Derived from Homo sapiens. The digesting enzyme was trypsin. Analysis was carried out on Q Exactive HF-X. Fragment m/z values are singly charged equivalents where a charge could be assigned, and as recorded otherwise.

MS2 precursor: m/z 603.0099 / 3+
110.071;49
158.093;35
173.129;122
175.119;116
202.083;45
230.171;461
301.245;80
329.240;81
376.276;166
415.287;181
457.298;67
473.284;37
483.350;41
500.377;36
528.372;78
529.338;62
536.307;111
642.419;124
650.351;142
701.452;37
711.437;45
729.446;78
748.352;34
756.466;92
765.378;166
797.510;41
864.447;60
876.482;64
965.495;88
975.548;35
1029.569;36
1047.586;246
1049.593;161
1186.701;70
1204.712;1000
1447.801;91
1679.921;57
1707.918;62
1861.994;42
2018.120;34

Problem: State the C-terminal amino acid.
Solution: Residue: lysine (K).

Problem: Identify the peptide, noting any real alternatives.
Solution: GK[+229.1629]INSITVDNC[+57.0215]K[+229.1629], 0.99

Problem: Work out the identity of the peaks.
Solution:
  230.17 intact tag
  376.28 y1
  415.29 b2
  500.38 a3
  528.37 b3
  536.31 y2
  642.42 b4
  650.35 y3
  701.45 a5
  711.44 b5-H2O
  729.45 b5
  748.35 y4-NH3
  765.38 y4
  864.45 y5
  965.50 y6

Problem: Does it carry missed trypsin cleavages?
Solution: Count: 1. Location: after K2.